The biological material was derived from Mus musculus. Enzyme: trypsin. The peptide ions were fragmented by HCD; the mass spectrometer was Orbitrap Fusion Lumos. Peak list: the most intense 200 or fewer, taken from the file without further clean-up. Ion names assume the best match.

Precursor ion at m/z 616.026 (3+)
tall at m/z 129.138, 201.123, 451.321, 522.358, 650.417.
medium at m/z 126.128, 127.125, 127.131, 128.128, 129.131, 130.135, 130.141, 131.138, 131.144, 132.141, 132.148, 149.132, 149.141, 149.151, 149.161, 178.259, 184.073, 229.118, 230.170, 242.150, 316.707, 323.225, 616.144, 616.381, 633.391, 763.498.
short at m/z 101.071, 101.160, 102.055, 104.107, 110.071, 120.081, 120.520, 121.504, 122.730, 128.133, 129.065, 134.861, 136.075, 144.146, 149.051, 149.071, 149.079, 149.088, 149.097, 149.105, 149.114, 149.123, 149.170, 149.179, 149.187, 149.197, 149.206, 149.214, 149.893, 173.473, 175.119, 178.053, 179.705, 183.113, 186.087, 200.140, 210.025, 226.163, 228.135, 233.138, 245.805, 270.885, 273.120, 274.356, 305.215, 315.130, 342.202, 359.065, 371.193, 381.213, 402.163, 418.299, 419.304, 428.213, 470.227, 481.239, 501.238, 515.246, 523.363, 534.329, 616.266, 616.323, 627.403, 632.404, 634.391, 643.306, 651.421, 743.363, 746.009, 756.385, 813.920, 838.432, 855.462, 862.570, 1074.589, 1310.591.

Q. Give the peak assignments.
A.
ion	m/z
y1 +K[+304.2071]	451.321
y1²⁺	226.163
y2 +A	522.358
y3 +Q	650.417
y4 +L	763.498
y5 +V	862.570
b2 +DI	229.118
b3 +I	342.202
b7	743.363
y3-H2O	632.404
y3-NH3	633.391
b8-H2O	838.432
a2	201.123
GQ internal	186.087
QV-CO internal	200.140
QV internal	228.135
LQ internal	242.150
SGQ internal	273.120
GQE internal	315.130
QEL internal	371.193
SGQE internal	402.163
GQEL internal	428.213
imm. Q	101.071
imm. E	102.055
tag ion	305.215
reporter ion	126.128
reporter ion	127.125
reporter ion	127.131
reporter ion	128.128
reporter ion	128.133
reporter ion	129.131
reporter ion	129.138
reporter ion	130.135
reporter ion	130.141
reporter ion	131.138
reporter ion	131.144
reporter ion	132.141
reporter ion	132.148
y2 iso1	523.363
y3-NH3 iso1	634.391
y3 iso1	651.421

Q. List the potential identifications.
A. DIISGQELQVLQAK[+304.2071] (0.99)